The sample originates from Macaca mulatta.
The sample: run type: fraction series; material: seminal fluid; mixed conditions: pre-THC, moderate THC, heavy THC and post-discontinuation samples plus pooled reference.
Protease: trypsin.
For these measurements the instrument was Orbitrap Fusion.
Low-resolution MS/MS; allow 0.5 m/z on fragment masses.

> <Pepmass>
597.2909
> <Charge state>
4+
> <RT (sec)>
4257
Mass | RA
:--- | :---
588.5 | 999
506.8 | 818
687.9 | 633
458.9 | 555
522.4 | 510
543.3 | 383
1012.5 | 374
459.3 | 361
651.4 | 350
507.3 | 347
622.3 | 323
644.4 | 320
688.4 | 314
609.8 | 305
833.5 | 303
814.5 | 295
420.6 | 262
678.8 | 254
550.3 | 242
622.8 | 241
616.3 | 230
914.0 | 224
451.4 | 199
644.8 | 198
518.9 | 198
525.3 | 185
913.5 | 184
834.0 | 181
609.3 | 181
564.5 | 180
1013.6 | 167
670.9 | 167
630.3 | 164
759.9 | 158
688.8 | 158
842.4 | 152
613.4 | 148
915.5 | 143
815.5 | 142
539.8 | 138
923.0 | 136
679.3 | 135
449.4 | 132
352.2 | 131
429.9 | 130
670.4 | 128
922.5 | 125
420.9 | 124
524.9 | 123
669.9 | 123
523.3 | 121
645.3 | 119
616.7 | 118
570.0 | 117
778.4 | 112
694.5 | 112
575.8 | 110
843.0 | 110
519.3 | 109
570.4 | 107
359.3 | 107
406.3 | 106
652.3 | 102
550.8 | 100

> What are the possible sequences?
(tmtpro)-THC(cam)FNWHSPTYEYALR (confident, 99%)

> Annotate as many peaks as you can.
359.3 → y3 +ALR
522.4 → y4 +Y
651.4 → y5 +E
814.5 → y6 +Y
915.5 → y7 +T
1012.5 → y8 +P
506.8 → y8 2+
550.3 → y9 2+ +S
842.4 → y13 2+
922.5 → y14 2+ +C(cam)
406.3 → b1 +(tmtpro)-T
543.3 → b2 +H
352.2 → b3 2+ +C(cam)
575.8 → b6 2+ +FNW
644.4 → b7 2+ +H
687.9 → b8 2+ +S
622.3 → b12 3+
523.3 → y4 13C
652.3 → y5 13C
815.5 → y6 13C
1013.6 → y8 13C

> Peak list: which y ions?
y3, y4, y5, y6, y7, y8, y9, y13 and y14.

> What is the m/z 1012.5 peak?
m/z 1012.5 = y8; the last 8 residues (PTYEYALR), charge 1+.

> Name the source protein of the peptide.
Legumain (LGMN, G7MZ11), residues 388 to 403.